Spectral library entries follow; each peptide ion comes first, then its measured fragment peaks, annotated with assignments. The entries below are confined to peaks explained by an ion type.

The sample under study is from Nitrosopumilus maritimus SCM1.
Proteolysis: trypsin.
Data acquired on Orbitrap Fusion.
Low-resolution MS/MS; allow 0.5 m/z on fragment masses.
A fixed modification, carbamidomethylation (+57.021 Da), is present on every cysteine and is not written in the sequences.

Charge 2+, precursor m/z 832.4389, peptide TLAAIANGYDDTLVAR
BEGIN PEAKS
187.15 <17> (a2)
215.14 <24> (b2)
228.16 <8> (y2-H2O)
246.19 <10> (y2)
286.21 <31> (b3)
339.26 <15> (b4-H2O)
345.26 <7> (y3)
357.24 <44> (b4)
358.23 <7> (b4 M+1)
442.34 <7> (a5)
470.33 <8> (b5)
559.37 <9> (y5)
674.40 <10> (y6)
694.39 <12> (b8-H2O)
789.45 <14> (y7)
952.53 <16> (y8)
990.51 <9> (b10)
1009.55 <42> (y9)
1010.58 <10> (y9 M+1)
1106.61 <9> (y10-NH3)
1123.64 <50> (y10)
1124.58 <21> (y10 M+1)
1177.62 <17> (y11-NH3)
1194.69 <100> (y11)
1195.63 <48> (y11 M+1)
1307.74 <33> (y12)
1308.68 <14> (y12 M+1)
1378.80 <14> (y13)
1379.78 <7> (y13 M+1)
1449.79 <10> (y14)
END PEAKS
How sure: firm, 99%